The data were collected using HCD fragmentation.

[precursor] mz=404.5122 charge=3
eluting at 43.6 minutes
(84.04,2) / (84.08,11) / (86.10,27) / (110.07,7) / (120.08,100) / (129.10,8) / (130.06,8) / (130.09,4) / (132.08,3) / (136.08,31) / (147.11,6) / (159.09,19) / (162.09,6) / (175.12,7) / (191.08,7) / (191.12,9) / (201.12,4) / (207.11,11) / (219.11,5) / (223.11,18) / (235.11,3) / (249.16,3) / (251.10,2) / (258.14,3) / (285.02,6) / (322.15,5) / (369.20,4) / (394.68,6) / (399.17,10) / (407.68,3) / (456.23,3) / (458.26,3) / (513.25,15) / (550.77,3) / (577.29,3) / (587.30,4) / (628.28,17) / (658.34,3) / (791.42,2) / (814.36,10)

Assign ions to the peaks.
[(175.12, "y1"), (369.20, "y3"), (456.23, "y4"), (513.25, "y5"), (628.28, "y6"), (814.36, "y7"), (407.68, "y7++"), (235.11, "b2"), (399.17, "y7-NH3++"), (207.11, "a2"), (223.11, "int SY-CO"), (251.10, "int SY"), (110.07, "imm H"), (120.08, "imm F"), (136.08, "imm Y"), (159.09, "imm W")]

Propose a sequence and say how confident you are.
#1 FSYWDGSGHR	99%

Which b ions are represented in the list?
b2.

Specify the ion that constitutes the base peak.
Assignment for m/z 120.08: imm F, i.e. the immonium ion of phenylalanine.